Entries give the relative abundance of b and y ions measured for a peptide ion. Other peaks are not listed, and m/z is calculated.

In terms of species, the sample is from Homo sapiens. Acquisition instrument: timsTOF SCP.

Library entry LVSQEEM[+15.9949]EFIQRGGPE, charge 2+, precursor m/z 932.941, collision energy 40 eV
```text
300.192: 999 (b3)
359.156: 756 (y4)
428.250: 839 (b4)
515.257: 344 (y5)
557.293: 529 (b5)
643.316: 747 (y6)
756.400: 294 (y7)
833.371: 395 (b7)
903.468: 495 (y8)
962.414: 663 (b8)
1222.566: 630 (b10)
```

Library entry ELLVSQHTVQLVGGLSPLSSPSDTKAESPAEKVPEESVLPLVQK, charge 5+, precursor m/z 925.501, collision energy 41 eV
```text
243.134: 946 (b2)
244.166: 622 (y4(2+))
275.171: 868 (y2)
455.286: 762 (b4)
670.377: 438 (b6)
674.385: 657 (b12(2+))
697.461: 473 (y6)
731.407: 464 (b14(2+))
733.435: 430 (y13(2+))
831.465: 587 (b16(2+))
883.561: 202 (y8)
925.517: 999 (y17(2+))
1007.552: 570 (b9)
1238.699: 648 (y11)
```

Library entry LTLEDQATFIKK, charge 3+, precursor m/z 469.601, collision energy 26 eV
```text
388.292: 385 (y3)
457.266: 363 (b4)
535.360: 674 (y4)
540.290: 984 (y9(2+))
636.408: 570 (y5)
647.356: 999 (y11(2+))
707.445: 518 (y6)
835.504: 429 (y7)
1079.573: 296 (y9)
```

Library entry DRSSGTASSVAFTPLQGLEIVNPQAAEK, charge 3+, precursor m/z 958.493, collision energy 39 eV
```text
510.241: 999 (b11(2+))
643.341: 530 (y6)
682.826: 883 (b14(2+))
698.875: 673 (y13(2+))
739.368: 918 (b15(2+))
757.384: 367 (y7)
803.944: 768 (y15(2+))
854.467: 700 (y16(2+))
952.971: 544 (b19(2+))
1009.513: 829 (b20(2+))
1019.475: 340 (b11)
```

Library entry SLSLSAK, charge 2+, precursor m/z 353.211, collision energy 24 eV
```text
218.150: 678 (y2)
288.155: 649 (b3)
305.182: 729 (y3)
418.266: 467 (y4)
505.298: 846 (y5)
618.382: 999 (y6)
```

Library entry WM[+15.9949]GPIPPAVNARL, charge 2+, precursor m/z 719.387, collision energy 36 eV
```text
334.122: 999 (b2)
391.143: 381 (b3)
601.280: 478 (b5)
643.389: 203 (y6)
740.441: 400 (y7)
837.494: 526 (y8)
950.578: 217 (y9)
1047.631: 381 (y10)
1104.652: 294 (y11)
```

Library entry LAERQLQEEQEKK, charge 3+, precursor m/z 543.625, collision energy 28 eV
```text
661.352: 617 (y5)
711.415: 468 (b6)
758.392: 999 (y12(2+))
790.394: 478 (y6)
839.473: 914 (b7)
918.453: 553 (y7)
```

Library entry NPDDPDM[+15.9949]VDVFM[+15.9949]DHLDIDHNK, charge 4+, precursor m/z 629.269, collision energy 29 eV
```text
327.130: 511 (b3)
398.215: 630 (y3)
442.157: 375 (b4)
513.242: 648 (y4)
626.326: 523 (y5)
627.283: 999 (y10(2+))
654.237: 351 (b6)
700.817: 523 (y11(2+))
741.353: 137 (y6)
750.351: 351 (y12(2+))
801.272: 589 (b7)
807.865: 642 (y13(2+))
857.399: 547 (y14(2+))
900.340: 529 (b8)
988.430: 482 (y16(2+))
991.496: 333 (y8)
1015.367: 404 (b9)
1106.522: 107 (y9)
```

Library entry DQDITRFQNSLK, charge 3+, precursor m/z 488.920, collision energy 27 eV
```text
244.093: 396 (b2)
438.714: 519 (b7(2+))
446.754: 553 (y7(2+))
461.272: 257 (y4)
497.277: 815 (y8(2+))
553.819: 787 (y9(2+))
611.333: 999 (y10(2+))
729.353: 128 (b6)
736.399: 246 (y6)
```

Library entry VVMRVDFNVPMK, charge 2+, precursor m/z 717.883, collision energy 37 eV
```text
375.206: 481 (y3)
474.274: 636 (y4)
585.354: 599 (b5)
588.317: 318 (y5)
700.381: 772 (b6)
735.386: 590 (y6)
850.413: 618 (y7)
949.481: 436 (y8)
961.492: 663 (b8)
1060.561: 999 (b9)
```